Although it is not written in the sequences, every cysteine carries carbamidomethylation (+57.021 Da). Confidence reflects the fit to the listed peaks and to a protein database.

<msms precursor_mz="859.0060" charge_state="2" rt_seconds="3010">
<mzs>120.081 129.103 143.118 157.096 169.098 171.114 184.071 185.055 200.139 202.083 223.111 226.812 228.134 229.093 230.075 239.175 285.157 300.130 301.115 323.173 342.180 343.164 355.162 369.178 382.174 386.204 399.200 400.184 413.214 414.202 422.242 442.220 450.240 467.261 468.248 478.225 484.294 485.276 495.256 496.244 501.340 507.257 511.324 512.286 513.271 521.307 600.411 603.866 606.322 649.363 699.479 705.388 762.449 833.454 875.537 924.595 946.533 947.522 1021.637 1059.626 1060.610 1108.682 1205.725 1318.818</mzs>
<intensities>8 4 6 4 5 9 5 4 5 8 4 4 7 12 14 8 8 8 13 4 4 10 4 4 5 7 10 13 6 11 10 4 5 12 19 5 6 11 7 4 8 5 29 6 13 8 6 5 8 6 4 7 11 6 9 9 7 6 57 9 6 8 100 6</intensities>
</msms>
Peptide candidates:
  VANNLPSPPQVVQLLK, 0.99
Mods: none
Formula: C78H133N21O22
Mass error: +2.4 ppm
Bond coverage: 10 of 15
Measured neutral mass: 1715.997 Da
Identified fragments: 501.340 -> y_4, 600.411 -> y_5, 699.479 -> y_6, 924.595 -> y_8, 1021.637 -> y_9, 511.324 -> y_9^2+, 1108.682 -> y_10, 1205.725 -> y_11, 1318.818 -> y_12, 171.114 -> b_2, 285.157 -> b_3, 399.200 -> b_4, 512.286 -> b_5, 129.103 -> y_1-H2O, 382.174 -> b_4-NH3, 495.256 -> b_5-NH3, 143.118 -> a_2, 200.139 -> NL-CO internal, 228.134 -> NL internal, 229.093 -> NN internal, 300.130 -> ANN internal, 323.173 -> PPQ internal, 342.180 -> NNL internal, 413.214 -> ANNL internal, 422.242 -> PPQV internal, 507.257 -> PSPPQ internal, 521.307 -> PPQVV internal

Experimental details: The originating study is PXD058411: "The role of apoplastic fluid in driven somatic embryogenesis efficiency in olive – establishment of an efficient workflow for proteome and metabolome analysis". Sample species: Olea europaea subsp. europaea. Experimental condition: strain: cultivar Galega vulgar, embryogenic line; material: conditioned culture medium (secretome). Digestion of the proteins employed trypsin. The mass spectrometer was Orbitrap Exploris 240.